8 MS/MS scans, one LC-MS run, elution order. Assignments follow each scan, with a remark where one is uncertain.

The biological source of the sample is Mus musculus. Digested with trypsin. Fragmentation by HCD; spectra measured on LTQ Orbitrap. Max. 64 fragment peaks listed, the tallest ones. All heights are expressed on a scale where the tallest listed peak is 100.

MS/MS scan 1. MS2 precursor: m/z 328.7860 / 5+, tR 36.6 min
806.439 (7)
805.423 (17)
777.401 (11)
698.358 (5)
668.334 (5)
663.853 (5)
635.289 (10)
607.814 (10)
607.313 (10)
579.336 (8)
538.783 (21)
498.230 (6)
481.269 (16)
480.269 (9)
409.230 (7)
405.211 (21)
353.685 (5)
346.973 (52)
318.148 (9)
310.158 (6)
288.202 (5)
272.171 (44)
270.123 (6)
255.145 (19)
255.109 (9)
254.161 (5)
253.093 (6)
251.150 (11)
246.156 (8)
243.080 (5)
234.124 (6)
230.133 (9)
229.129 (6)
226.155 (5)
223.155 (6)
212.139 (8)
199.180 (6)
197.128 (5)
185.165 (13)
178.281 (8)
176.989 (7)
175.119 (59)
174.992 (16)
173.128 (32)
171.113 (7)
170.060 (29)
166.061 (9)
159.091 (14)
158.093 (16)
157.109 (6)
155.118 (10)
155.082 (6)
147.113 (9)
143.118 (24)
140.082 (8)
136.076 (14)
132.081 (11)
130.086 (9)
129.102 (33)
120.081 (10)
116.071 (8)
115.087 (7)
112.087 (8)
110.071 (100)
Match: TVILHDRPEVAHPR [near certain, 99%]
Elemental formula: C72H118N24O20 | Explained intensity: 54% | Bond coverage: 10 of 13 | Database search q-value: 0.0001 | Measured neutral mass: 1638.894 Da | Order taken from the database: T1-I3, P8-E9
Peaks accounted for:
806.439 (7) [n/a]
805.423 (17) [y7+]
777.401 (11) [n/a]
698.358 (5) [n/a]
668.334 (5) [n/a]
663.853 (5) [y11++]
635.289 (10) [n/a]
607.814 (10) [y10++ iso1]
607.313 (10) [y10++]
579.336 (8) [y5+]
538.783 (21) [y9++]
498.230 (6) [internal DRPE]
481.269 (16) [y8++]
480.269 (9) [y4+]
409.230 (7) [y3+]
405.211 (21) [y10+++]
353.685 (5) [n/a]
346.973 (52) [n/a]
318.148 (9) [n/a]
310.158 (6) [n/a]
288.202 (5) [n/a]
272.171 (44) [y2+]
270.123 (6) [n/a]
255.145 (19) [y2-NH3+]
255.109 (9) [n/a]
254.161 (5) [y2-H2O+]
253.093 (6) [internal HD]
251.150 (11) [internal LH]
246.156 (8) [n/a]
243.080 (5) [n/a]
234.124 (6) [n/a]
230.133 (9) [n/a]
229.129 (6) [n/a]
226.155 (5) [n/a]
223.155 (6) [internal LH-CO]
212.139 (8) [n/a]
199.180 (6) [n/a]
197.128 (5) [n/a]
185.165 (13) [n/a]
178.281 (8) [n/a]
176.989 (7) [n/a]
175.119 (59) [y1+]
174.992 (16) [n/a]
173.128 (32) [a2+]
171.113 (7) [internal VA]
170.060 (29) [n/a]
166.061 (9) [n/a]
159.091 (14) [n/a]
158.093 (16) [y1-NH3+]
157.109 (6) [y1-H2O+]
155.118 (10) [n/a]
155.082 (6) [n/a]
147.113 (9) [n/a]
143.118 (24) [internal VA-CO]
140.082 (8) [n/a]
136.076 (14) [n/a]
132.081 (11) [n/a]
130.086 (9) [n/a]
129.102 (33) [n/a]
120.081 (10) [n/a]
116.071 (8) [n/a]
115.087 (7) [n/a]
112.087 (8) [Imm-R-NH3]
110.071 (100) [Imm-H]

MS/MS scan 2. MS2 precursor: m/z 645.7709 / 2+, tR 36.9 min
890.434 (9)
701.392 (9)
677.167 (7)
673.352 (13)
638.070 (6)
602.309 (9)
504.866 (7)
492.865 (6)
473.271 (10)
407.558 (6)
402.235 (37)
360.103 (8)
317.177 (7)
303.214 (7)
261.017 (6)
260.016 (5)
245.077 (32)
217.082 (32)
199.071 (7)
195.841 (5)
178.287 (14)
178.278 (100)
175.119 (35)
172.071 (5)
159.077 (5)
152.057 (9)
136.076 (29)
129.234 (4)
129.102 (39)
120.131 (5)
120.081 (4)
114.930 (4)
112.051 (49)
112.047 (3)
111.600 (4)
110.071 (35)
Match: DEDEEAEAPTGK [near certain, 99%]
Elemental formula: C51H79N13O26 | Explained intensity: 31% | Bond coverage: 6 of 11 | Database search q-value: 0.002 | Measured neutral mass: 1289.527 Da | Order taken from the database: D1-E2, P9-K12
Peaks accounted for:
890.434 (9) [n/a]
701.392 (9) [n/a]
677.167 (7) [n/a]
673.352 (13) [y7+]
638.070 (6) [n/a]
602.309 (9) [y6+]
504.866 (7) [n/a]
492.865 (6) [n/a]
473.271 (10) [y5+]
407.558 (6) [n/a]
402.235 (37) [y4+]
360.103 (8) [b3+]
317.177 (7) [n/a]
303.214 (7) [n/a]
261.017 (6) [n/a]
260.016 (5) [n/a]
245.077 (32) [b2+]
217.082 (32) [a2+]
199.071 (7) [n/a]
195.841 (5) [n/a]
178.287 (14) [n/a]
178.278 (100) [n/a]
175.119 (35) [n/a]
172.071 (5) [n/a]
159.077 (5) [n/a]
152.057 (9) [n/a]
136.076 (29) [n/a]
129.234 (4) [n/a]
129.102 (39) [y1-H2O+]
120.131 (5) [n/a]
120.081 (4) [n/a]
114.930 (4) [n/a]
112.051 (49) [n/a]
112.047 (3) [n/a]
111.600 (4) [n/a]
110.071 (35) [n/a]

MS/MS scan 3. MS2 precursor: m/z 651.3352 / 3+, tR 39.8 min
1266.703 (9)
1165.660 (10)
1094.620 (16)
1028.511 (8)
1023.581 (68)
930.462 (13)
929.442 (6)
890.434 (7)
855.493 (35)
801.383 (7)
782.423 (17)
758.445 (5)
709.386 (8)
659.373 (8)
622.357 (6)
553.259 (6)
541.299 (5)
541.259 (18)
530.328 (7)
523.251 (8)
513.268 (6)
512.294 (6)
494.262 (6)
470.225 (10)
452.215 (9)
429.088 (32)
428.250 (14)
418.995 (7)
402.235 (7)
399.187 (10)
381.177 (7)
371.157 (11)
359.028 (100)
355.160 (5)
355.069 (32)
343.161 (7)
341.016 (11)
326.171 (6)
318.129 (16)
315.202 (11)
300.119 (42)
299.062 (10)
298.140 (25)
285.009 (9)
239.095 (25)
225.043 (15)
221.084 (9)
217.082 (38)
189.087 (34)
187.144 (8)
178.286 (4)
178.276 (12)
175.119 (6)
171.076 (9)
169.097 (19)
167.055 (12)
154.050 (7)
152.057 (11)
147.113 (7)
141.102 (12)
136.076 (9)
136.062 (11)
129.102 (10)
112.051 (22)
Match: SETAPAETAAPAPVEKSPAK [near certain, 99%]
Elemental formula: C84H138N22O31 | Explained intensity: 48% | Bond coverage: 14 of 19 | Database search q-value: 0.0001 | Measured neutral mass: 1950.984 Da | Order taken from the database: S1-E2, P5-E7, P11-A12, P18-A19
Peaks accounted for:
1266.703 (9) [y13+]
1165.660 (10) [y12+]
1094.620 (16) [y11+]
1028.511 (8) [n/a]
1023.581 (68) [y10+]
930.462 (13) [n/a]
929.442 (6) [n/a]
890.434 (7) [n/a]
855.493 (35) [y8+]
801.383 (7) [n/a]
782.423 (17) [y16++]
758.445 (5) [y7+]
709.386 (8) [n/a]
659.373 (8) [y6+]
622.357 (6) [internal PAPVEK]
553.259 (6) [n/a]
541.299 (5) [internal PVEKS]
541.259 (18) [internal PAETAA]
530.328 (7) [y5+]
523.251 (8) [n/a]
513.268 (6) [n/a]
512.294 (6) [y10++]
494.262 (6) [internal PAPVE]
470.225 (10) [internal PAETA]
452.215 (9) [n/a]
429.088 (32) [n/a]
428.250 (14) [y8++]
418.995 (7) [n/a]
402.235 (7) [y4+]
399.187 (10) [internal ETAP]
381.177 (7) [n/a]
371.157 (11) [b4-H2O+]
359.028 (100) [n/a]
355.160 (5) [n/a]
355.069 (32) [n/a]
343.161 (7) [n/a]
341.016 (11) [n/a]
326.171 (6) [internal PVE]
318.129 (16) [b3+]
315.202 (11) [y3+]
300.119 (42) [b3-H2O+]
299.062 (10) [n/a]
298.140 (25) [internal PAE]
285.009 (9) [n/a]
239.095 (25) [n/a]
225.043 (15) [n/a]
221.084 (9) [n/a]
217.082 (38) [b2+]
189.087 (34) [a2+]
187.144 (8) [n/a]
178.286 (4) [n/a]
178.276 (12) [n/a]
175.119 (6) [n/a]
171.076 (9) [n/a]
169.097 (19) [n/a]
167.055 (12) [n/a]
154.050 (7) [n/a]
152.057 (11) [n/a]
147.113 (7) [y1+]
141.102 (12) [n/a]
136.076 (9) [n/a]
136.062 (11) [n/a]
129.102 (10) [y1-H2O+]
112.051 (22) [n/a]

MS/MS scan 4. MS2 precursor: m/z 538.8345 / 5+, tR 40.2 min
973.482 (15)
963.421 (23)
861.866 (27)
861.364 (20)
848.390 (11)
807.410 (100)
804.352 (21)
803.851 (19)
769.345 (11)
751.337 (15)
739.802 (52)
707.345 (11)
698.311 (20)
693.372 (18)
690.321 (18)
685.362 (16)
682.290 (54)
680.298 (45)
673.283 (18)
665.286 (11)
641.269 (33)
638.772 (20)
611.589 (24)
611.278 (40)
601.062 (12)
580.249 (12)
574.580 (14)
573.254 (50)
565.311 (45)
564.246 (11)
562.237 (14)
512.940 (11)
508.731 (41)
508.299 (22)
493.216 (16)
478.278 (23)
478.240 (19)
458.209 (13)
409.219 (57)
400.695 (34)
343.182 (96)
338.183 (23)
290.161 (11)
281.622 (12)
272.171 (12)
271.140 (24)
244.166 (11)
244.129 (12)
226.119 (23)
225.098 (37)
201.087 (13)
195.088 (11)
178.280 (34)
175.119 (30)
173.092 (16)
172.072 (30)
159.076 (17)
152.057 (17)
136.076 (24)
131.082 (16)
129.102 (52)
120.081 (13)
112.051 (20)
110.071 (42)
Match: HSLASDSAAEDKDSMETDDC[+57.0215]PRPR [near certain, 99%]
Elemental formula: C105H168N34O45S2 | Explained intensity: 60% | Bond coverage: 18 of 23 | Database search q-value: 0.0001 | Measured neutral mass: 2689.136 Da | Order taken from the database: H1-S2, S5-D6, A9-E10, C20-R22
Peaks accounted for:
973.482 (15) [n/a]
963.421 (23) [n/a]
861.866 (27) [y14++ iso1]
861.364 (20) [y14++]
848.390 (11) [n/a]
807.410 (100) [n/a]
804.352 (21) [y13++ iso1]
803.851 (19) [y13++]
769.345 (11) [b8+]
751.337 (15) [b8-H2O+]
739.802 (52) [y12++]
707.345 (11) [n/a]
698.311 (20) [b7+]
693.372 (18) [n/a]
690.321 (18) [n/a]
685.362 (16) [y5+]
682.290 (54) [y11++]
680.298 (45) [b7-H2O+]
673.283 (18) [y11-H2O++]
665.286 (11) [n/a]
641.269 (33) [y16+++]
638.772 (20) [y10++]
611.589 (24) [n/a]
611.278 (40) [b6+]
601.062 (12) [n/a]
580.249 (12) [n/a]
574.580 (14) [y14+++]
573.254 (50) [y9++]
565.311 (45) [n/a]
564.246 (11) [y9-H2O++]
562.237 (14) [n/a]
512.940 (11) [n/a]
508.731 (41) [y8++]
508.299 (22) [y4-NH3+]
493.216 (16) [n/a]
478.278 (23) [n/a]
478.240 (19) [b5-H2O+]
458.209 (13) [y7++]
409.219 (57) [b4+]
400.695 (34) [y6++]
343.182 (96) [y5++]
338.183 (23) [b3+]
290.161 (11) [n/a]
281.622 (12) [n/a]
272.171 (12) [y2+]
271.140 (24) [n/a]
244.166 (11) [n/a]
244.129 (12) [internal DK]
226.119 (23) [n/a]
225.098 (37) [b2+]
201.087 (13) [internal AE]
195.088 (11) [n/a]
178.280 (34) [n/a]
175.119 (30) [y1+]
173.092 (16) [internal AE-CO]
172.072 (30) [n/a]
159.076 (17) [internal AS]
152.057 (17) [n/a]
136.076 (24) [n/a]
131.082 (16) [internal AS-CO]
129.102 (52) [n/a]
120.081 (13) [n/a]
112.051 (20) [n/a]
110.071 (42) [Imm-H]

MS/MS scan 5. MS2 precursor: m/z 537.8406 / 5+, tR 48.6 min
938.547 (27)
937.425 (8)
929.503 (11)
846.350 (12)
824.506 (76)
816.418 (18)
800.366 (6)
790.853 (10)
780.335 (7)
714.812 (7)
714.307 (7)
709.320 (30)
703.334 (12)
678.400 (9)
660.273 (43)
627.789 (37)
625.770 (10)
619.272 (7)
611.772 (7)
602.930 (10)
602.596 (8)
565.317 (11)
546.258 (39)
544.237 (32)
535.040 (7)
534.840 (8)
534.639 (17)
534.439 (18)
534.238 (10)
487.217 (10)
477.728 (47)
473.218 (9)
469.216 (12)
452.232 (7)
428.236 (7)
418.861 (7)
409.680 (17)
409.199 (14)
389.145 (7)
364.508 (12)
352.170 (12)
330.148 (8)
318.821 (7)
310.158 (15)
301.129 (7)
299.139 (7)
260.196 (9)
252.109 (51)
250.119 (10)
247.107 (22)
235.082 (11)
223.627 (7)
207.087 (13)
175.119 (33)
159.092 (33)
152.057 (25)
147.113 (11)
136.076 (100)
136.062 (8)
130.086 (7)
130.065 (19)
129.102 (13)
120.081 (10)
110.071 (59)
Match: QYNRDWQNYYYHHQQDRDR [very likely, 90%]
Elemental formula: C117H157N39O36 | Explained intensity: 56% | Bond coverage: 8 of 18 | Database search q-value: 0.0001 | Measured neutral mass: 2684.167 Da | Order taken from the database: Q1-N8, Q14-D16, R17-D18
Peaks accounted for:
938.547 (27) [n/a]
937.425 (8) [y7-NH3+]
929.503 (11) [n/a]
846.350 (12) [b6-NH3+]
824.506 (76) [n/a]
816.418 (18) [n/a]
800.366 (6) [y6-NH3+]
790.853 (10) [y11++]
780.335 (7) [n/a]
714.812 (7) [n/a]
714.307 (7) [n/a]
709.320 (30) [y10++]
703.334 (12) [n/a]
678.400 (9) [n/a]
660.273 (43) [b5-NH3+]
627.789 (37) [y9++]
625.770 (10) [b9-H2O++]
619.272 (7) [y9-NH3++]
611.772 (7) [n/a]
602.930 (10) [n/a]
602.596 (8) [n/a]
565.317 (11) [n/a]
546.258 (39) [y8++]
544.237 (32) [n/a]
535.040 (7) [p-NH3^5 iso3]
534.840 (8) [p-NH3^5 iso2]
534.639 (17) [p-NH3^5 iso1]
534.439 (18) [p-NH3^5]
534.238 (10) [p-H2O^5]
487.217 (10) [b7-H2O++]
477.728 (47) [y7++]
473.218 (9) [y10+++]
469.216 (12) [y7-NH3++]
452.232 (7) [n/a]
428.236 (7) [y3-H2O+]
418.861 (7) [y9+++]
409.680 (17) [n/a]
409.199 (14) [y6++]
389.145 (7) [b3-NH3+]
364.508 (12) [y8+++]
352.170 (12) [n/a]
330.148 (8) [b5-H2O++]
318.821 (7) [y7+++]
310.158 (15) [n/a]
301.129 (7) [internal YH]
299.139 (7) [n/a]
260.196 (9) [n/a]
252.109 (51) [n/a]
250.119 (10) [n/a]
247.107 (22) [n/a]
235.082 (11) [n/a]
223.627 (7) [y3++]
207.087 (13) [n/a]
175.119 (33) [y1+]
159.092 (33) [Imm-W]
152.057 (25) [n/a]
147.113 (11) [n/a]
136.076 (100) [Imm-Y]
136.062 (8) [n/a]
130.086 (7) [n/a]
130.065 (19) [n/a]
129.102 (13) [n/a]
120.081 (10) [n/a]
110.071 (59) [Imm-H]

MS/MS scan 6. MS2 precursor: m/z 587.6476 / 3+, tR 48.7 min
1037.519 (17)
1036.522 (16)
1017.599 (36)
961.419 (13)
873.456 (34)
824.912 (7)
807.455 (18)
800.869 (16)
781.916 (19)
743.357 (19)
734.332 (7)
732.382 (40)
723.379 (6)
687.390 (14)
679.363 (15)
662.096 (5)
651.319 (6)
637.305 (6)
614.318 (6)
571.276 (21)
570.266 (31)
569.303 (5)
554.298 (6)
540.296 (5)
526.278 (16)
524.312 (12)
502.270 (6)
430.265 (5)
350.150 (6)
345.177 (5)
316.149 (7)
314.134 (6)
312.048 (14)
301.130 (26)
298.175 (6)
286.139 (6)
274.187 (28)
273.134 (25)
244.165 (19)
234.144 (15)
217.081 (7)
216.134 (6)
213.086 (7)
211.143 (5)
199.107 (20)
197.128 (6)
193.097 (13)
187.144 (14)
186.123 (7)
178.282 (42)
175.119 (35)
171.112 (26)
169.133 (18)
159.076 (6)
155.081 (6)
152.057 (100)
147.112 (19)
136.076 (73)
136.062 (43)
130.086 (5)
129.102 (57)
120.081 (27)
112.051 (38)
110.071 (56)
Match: TPVSETEPLKTASSVSK [very likely, 90%]
Elemental formula: C75H129N19O29 | Explained intensity: 24% | Bond coverage: 7 of 16 | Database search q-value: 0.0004 | Measured neutral mass: 1759.921 Da | Order taken from the database: T1-P2, S4-E7, P8-L9, T11-V15
Peaks accounted for:
1037.519 (17) [n/a]
1036.522 (16) [n/a]
1017.599 (36) [y10+]
961.419 (13) [n/a]
873.456 (34) [n/a]
824.912 (7) [n/a]
807.455 (18) [y8+]
800.869 (16) [n/a]
781.916 (19) [y15++]
743.357 (19) [n/a]
734.332 (7) [n/a]
732.382 (40) [y14++]
723.379 (6) [y14-H2O++]
687.390 (14) [n/a]
679.363 (15) [y7+]
662.096 (5) [n/a]
651.319 (6) [n/a]
637.305 (6) [n/a]
614.318 (6) [n/a]
571.276 (21) [n/a]
570.266 (31) [n/a]
569.303 (5) [n/a]
554.298 (6) [n/a]
540.296 (5) [n/a]
526.278 (16) [n/a]
524.312 (12) [n/a]
502.270 (6) [n/a]
430.265 (5) [n/a]
350.150 (6) [n/a]
345.177 (5) [n/a]
316.149 (7) [n/a]
314.134 (6) [n/a]
312.048 (14) [n/a]
301.130 (26) [n/a]
298.175 (6) [b3+]
286.139 (6) [n/a]
274.187 (28) [n/a]
273.134 (25) [n/a]
244.165 (19) [n/a]
234.144 (15) [y2+]
217.081 (7) [n/a]
216.134 (6) [y2-H2O+]
213.086 (7) [n/a]
211.143 (5) [n/a]
199.107 (20) [b2+]
197.128 (6) [n/a]
193.097 (13) [n/a]
187.144 (14) [n/a]
186.123 (7) [n/a]
178.282 (42) [n/a]
175.119 (35) [n/a]
171.112 (26) [a2+]
169.133 (18) [n/a]
159.076 (6) [n/a]
155.081 (6) [n/a]
152.057 (100) [n/a]
147.112 (19) [y1+]
136.076 (73) [n/a]
136.062 (43) [n/a]
130.086 (5) [y1-NH3+]
129.102 (57) [y1-H2O+]
120.081 (27) [n/a]
112.051 (38) [n/a]
110.071 (56) [n/a]

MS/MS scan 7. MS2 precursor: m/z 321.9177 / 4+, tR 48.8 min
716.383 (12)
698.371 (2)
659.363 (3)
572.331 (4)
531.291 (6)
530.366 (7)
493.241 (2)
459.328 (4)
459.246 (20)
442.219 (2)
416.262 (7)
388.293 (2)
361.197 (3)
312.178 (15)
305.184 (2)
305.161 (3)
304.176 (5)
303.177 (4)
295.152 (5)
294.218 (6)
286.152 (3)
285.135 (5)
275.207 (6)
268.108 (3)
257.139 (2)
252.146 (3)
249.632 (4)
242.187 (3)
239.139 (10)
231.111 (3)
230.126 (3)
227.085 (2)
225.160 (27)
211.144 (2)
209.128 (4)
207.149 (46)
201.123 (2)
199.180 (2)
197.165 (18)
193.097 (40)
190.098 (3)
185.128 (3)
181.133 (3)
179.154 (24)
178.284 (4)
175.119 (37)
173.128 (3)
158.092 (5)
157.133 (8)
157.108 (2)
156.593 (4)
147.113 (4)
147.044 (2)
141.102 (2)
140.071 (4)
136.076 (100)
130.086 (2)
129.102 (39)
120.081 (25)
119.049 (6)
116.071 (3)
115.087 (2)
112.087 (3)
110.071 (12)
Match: GYGYKGSIFHR [near certain, 99%]
Elemental formula: C60H85N17O15 | Explained intensity: 51% | Bond coverage: 6 of 10 | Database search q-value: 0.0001 | Measured neutral mass: 1283.642 Da | Order taken from the database: G1-K5
Peaks accounted for:
716.383 (12) [y6+]
698.371 (2) [y6-H2O+]
659.363 (3) [y5+]
572.331 (4) [y4+]
531.291 (6) [n/a]
530.366 (7) [n/a]
493.241 (2) [n/a]
459.328 (4) [n/a]
459.246 (20) [y3+]
442.219 (2) [y3-NH3+]
416.262 (7) [n/a]
388.293 (2) [n/a]
361.197 (3) [n/a]
312.178 (15) [y2+]
305.184 (2) [n/a]
305.161 (3) [n/a]
304.176 (5) [n/a]
303.177 (4) [n/a]
295.152 (5) [y2-NH3+]
294.218 (6) [n/a]
286.152 (3) [n/a]
285.135 (5) [internal FH]
275.207 (6) [n/a]
268.108 (3) [n/a]
257.139 (2) [internal FH-CO]
252.146 (3) [n/a]
249.632 (4) [n/a]
242.187 (3) [n/a]
239.139 (10) [n/a]
231.111 (3) [n/a]
230.126 (3) [y3++]
227.085 (2) [n/a]
225.160 (27) [n/a]
211.144 (2) [n/a]
209.128 (4) [n/a]
207.149 (46) [n/a]
201.123 (2) [internal SI]
199.180 (2) [n/a]
197.165 (18) [n/a]
193.097 (40) [a2+]
190.098 (3) [n/a]
185.128 (3) [n/a]
181.133 (3) [n/a]
179.154 (24) [n/a]
178.284 (4) [n/a]
175.119 (37) [y1+]
173.128 (3) [internal SI-CO]
158.092 (5) [y1-NH3+]
157.133 (8) [n/a]
157.108 (2) [y1-H2O+]
156.593 (4) [y2++]
147.113 (4) [n/a]
147.044 (2) [n/a]
141.102 (2) [n/a]
140.071 (4) [n/a]
136.076 (100) [Imm-Y]
130.086 (2) [n/a]
129.102 (39) [n/a]
120.081 (25) [Imm-F]
119.049 (6) [n/a]
116.071 (3) [n/a]
115.087 (2) [n/a]
112.087 (3) [Imm-R-NH3]
110.071 (12) [Imm-H]

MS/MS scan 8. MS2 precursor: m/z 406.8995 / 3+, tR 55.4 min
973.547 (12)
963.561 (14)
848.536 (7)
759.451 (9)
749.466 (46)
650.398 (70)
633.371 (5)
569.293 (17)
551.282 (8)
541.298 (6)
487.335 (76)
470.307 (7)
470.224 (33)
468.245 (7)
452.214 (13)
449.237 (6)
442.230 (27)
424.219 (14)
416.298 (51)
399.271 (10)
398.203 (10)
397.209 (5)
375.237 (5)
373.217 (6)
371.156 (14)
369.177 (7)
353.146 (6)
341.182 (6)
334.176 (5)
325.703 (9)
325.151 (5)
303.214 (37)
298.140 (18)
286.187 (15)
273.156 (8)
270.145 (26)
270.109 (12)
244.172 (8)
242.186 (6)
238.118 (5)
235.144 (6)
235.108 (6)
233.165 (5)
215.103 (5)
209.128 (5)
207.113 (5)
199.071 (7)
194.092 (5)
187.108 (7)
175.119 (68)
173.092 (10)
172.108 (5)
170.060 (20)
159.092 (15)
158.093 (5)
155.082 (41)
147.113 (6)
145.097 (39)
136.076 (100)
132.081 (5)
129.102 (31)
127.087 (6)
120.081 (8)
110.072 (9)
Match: LFLLINSGDAR [toss-up, 45%]
Measured neutral mass: 1217.677 Da
Peaks accounted for:
973.547 (12) [b9+]
963.561 (14) [n/a]
848.536 (7) [n/a]
759.451 (9) [n/a]
749.466 (46) [n/a]
650.398 (70) [n/a]
633.371 (5) [n/a]
569.293 (17) [n/a]
551.282 (8) [n/a]
541.298 (6) [n/a]
487.335 (76) [b4+]
470.307 (7) [n/a]
470.224 (33) [n/a]
468.245 (7) [n/a]
452.214 (13) [n/a]
449.237 (6) [n/a]
442.230 (27) [n/a]
424.219 (14) [n/a]
416.298 (51) [n/a]
399.271 (10) [n/a]
398.203 (10) [n/a]
397.209 (5) [n/a]
375.237 (5) [n/a]
373.217 (6) [n/a]
371.156 (14) [n/a]
369.177 (7) [n/a]
353.146 (6) [n/a]
341.182 (6) [n/a]
334.176 (5) [n/a]
325.703 (9) [n/a]
325.151 (5) [n/a]
303.214 (37) [n/a]
298.140 (18) [n/a]
286.187 (15) [n/a]
273.156 (8) [n/a]
270.145 (26) [n/a]
270.109 (12) [n/a]
244.172 (8) [n/a]
242.186 (6) [n/a]
238.118 (5) [n/a]
235.144 (6) [n/a]
235.108 (6) [n/a]
233.165 (5) [a2+]
215.103 (5) [n/a]
209.128 (5) [n/a]
207.113 (5) [n/a]
199.071 (7) [n/a]
194.092 (5) [n/a]
187.108 (7) [n/a]
175.119 (68) [y1+]
173.092 (10) [n/a]
172.108 (5) [n/a]
170.060 (20) [n/a]
159.092 (15) [n/a]
158.093 (5) [y1-NH3+]
155.082 (41) [n/a]
147.113 (6) [n/a]
145.097 (39) [n/a]
136.076 (100) [n/a]
132.081 (5) [n/a]
129.102 (31) [n/a]
127.087 (6) [n/a]
120.081 (8) [Imm-F]
110.072 (9) [n/a]